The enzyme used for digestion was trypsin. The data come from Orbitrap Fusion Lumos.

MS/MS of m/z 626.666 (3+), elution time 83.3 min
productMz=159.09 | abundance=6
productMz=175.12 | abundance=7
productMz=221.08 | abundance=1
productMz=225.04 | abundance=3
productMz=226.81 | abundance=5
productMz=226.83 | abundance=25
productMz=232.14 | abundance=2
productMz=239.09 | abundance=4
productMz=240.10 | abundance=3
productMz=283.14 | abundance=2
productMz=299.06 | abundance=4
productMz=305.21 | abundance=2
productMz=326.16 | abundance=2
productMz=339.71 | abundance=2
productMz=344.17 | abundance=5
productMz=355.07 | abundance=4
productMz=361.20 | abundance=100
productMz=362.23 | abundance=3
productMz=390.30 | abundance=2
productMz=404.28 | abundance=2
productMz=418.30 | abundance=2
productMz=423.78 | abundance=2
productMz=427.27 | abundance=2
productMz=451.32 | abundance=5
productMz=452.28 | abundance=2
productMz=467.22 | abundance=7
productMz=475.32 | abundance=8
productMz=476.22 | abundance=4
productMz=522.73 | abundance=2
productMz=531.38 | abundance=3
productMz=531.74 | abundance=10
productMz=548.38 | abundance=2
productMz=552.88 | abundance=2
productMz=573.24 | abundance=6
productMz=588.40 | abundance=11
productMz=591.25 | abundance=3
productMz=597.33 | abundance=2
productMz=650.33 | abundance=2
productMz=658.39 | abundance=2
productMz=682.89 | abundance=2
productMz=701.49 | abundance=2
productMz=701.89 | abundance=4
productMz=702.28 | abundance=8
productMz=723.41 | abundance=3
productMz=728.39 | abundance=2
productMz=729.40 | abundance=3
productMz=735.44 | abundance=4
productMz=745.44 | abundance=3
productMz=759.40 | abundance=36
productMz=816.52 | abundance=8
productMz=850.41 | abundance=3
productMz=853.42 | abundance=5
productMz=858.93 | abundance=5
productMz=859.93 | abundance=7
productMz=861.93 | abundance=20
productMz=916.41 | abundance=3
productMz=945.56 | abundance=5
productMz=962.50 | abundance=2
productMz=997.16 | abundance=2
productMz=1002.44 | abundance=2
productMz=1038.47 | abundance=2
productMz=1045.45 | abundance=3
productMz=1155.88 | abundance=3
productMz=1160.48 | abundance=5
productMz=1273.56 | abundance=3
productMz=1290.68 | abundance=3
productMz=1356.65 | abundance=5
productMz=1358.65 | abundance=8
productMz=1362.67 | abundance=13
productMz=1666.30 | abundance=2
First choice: [+304.2071]-GLLLDEWRDDWR
Assignment confidence: 0.99
Mods: a TMTpro tag on the N-terminus; Bonds covered: 10 of 11; Observed mass: 1876.976 Da; Residues whose order the peaks leave open: W7-R8
Fragment ions: y1 at 175.12, y2 at 361.20, y3 at 476.22, y4 at 591.25, y6^2 at 467.22, y7^2 at 531.74, b1 at 362.23, b2 at 475.32, b3 at 588.40, b4 at 701.49, b5 at 816.52, b6 at 945.56, b9^2 at 701.89, b10^2 at 759.40, y2-17 at 344.17, y4-18 at 573.24, y6-17 at 916.41, y7-17 at 1045.45, y7-18^2 at 522.73, y8-17 at 1160.48, y9-17 at 1273.56, imm. W at 159.09, tag ion at 305.21